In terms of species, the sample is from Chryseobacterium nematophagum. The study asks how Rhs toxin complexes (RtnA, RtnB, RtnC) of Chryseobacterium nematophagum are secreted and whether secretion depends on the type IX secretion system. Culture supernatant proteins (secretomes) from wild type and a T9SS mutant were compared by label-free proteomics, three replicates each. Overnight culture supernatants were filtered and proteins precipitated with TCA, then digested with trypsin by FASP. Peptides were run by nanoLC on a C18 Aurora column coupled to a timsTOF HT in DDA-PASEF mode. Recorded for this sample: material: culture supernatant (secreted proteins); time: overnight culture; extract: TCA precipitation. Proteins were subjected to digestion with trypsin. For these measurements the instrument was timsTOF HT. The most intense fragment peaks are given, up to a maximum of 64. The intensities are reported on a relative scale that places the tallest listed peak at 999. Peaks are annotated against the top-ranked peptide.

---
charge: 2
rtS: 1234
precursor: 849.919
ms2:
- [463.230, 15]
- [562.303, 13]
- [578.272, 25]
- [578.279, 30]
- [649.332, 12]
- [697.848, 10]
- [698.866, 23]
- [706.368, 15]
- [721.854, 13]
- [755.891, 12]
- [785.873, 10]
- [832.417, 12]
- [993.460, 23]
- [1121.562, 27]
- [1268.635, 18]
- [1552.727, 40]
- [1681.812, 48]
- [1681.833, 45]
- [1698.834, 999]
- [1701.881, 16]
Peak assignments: y4 463.230; y5 +V 562.303; y6 +S 649.332; y9 +SEQ 993.460; y10 +K 1121.562; y11 +F 1268.635; y12++ +K 698.866; y13++ +N 755.891; b5 578.272; b6 +K 706.368; b14 1552.727; p 1698.834
Candidate: MGNKFKSEQSVMGQK
Conf.: 99%
Modifications: none; Molecular formula: C71H119N21O23S2; Calculated monoisotopic mass: 1697.8229 Da; Bond coverage: 9 of 14; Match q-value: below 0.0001; Stretches of unproven order: M1-G2, S7-Q9, M12-Q14